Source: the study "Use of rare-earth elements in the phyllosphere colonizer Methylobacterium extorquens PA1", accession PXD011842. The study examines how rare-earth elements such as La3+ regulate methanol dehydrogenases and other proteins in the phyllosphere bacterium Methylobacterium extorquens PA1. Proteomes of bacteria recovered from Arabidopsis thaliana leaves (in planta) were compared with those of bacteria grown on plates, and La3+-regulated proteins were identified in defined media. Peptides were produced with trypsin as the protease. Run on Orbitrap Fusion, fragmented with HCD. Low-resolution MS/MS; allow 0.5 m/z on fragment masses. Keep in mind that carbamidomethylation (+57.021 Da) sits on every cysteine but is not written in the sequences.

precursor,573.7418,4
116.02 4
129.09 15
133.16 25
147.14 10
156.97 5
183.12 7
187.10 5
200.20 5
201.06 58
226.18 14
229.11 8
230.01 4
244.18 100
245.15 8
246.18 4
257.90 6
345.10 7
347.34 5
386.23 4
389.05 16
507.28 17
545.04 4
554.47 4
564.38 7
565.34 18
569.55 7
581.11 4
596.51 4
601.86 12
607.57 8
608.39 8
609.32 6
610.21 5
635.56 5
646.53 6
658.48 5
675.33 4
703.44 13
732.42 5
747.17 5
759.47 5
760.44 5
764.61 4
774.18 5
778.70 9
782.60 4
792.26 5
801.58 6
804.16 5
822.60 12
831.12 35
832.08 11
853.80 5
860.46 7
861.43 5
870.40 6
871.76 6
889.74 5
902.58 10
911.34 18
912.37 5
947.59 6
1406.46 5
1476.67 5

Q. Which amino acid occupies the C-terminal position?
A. The residue is lysine (K).

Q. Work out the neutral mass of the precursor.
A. 2290.938 Da, the result of (m/z minus 1.00728) times 4.

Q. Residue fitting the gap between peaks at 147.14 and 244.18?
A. They sit 97.04 apart, and that matches proline (P) (residue mass 97.05).

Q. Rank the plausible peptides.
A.
* DICPSAMGYHNQGHDSYDPK [99%]

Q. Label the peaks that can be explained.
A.
- 147.14: y1+
- 244.18: y2+
- 759.47: y13++
- 860.46: y15++
- 229.11: b2+
- 389.05: b3+
- 129.09: y1-H2O+
- 226.18: y2-H2O+
- 201.06: a2+

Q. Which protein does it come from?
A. Methanol dehydrogenase, alpha subunit (mxaF, A0A1P8QPB7), residues 411 to 430; number of other genes with the same peptide: 1.